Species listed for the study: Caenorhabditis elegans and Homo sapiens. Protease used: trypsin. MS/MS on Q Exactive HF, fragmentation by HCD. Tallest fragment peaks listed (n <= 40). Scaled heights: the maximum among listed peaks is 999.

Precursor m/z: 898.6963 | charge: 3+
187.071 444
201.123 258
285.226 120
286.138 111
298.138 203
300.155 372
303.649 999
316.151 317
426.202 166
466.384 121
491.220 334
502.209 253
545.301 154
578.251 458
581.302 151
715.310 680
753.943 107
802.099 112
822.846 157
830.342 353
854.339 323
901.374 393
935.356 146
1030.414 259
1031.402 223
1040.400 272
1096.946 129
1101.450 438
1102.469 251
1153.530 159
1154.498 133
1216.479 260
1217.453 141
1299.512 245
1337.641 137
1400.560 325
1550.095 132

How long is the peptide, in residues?
It contains 26 residues.

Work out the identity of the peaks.
b2+ 187.07, int. LS 201.12, int. DLG 286.14, int. LSD-H2O 298.14, b3+ 300.16, int. LSD 316.15, y5+ 491.22, b5+ 502.21, y6+ 578.25, y7+ 715.31, y8+ 830.34, y16++ 854.34, y9+ 901.37, y10+ 1030.41, y20-H2O++ 1031.40, y20++ 1040.40, y21++ 1096.95, y11+ 1101.45, y12+ 1216.48, y13-CH4SO+ 1299.51, y14-CH4SO+ 1400.56

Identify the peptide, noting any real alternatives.
GELSDLGAEDGWTM[+15.9949]DAEADHSGGSDR [99%]

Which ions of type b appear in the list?
b2, b3 and b5.

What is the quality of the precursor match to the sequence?
A theoretical m/z of 898.7001 puts the error at -4.2 ppm.

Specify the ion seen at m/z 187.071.
m/z 187.071 represents b2+, namely the first 2 residues (GE), charge 1+.